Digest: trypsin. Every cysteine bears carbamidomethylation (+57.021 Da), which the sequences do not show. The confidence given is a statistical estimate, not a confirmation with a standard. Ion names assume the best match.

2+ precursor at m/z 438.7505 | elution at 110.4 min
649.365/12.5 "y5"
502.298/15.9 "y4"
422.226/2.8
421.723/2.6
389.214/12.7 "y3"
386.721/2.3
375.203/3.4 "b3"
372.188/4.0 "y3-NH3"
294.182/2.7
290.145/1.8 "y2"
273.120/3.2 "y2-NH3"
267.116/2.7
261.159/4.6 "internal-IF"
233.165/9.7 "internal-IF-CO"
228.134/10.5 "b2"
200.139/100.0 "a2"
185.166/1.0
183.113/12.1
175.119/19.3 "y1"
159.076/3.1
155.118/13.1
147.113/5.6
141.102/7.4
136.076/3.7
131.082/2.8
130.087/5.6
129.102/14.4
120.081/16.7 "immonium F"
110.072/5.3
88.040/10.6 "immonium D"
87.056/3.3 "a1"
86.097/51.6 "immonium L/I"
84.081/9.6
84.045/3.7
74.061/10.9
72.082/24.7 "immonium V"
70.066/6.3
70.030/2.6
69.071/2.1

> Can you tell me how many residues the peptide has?
Length: 7 residues.

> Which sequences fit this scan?
NIFIVDR, confident, 99%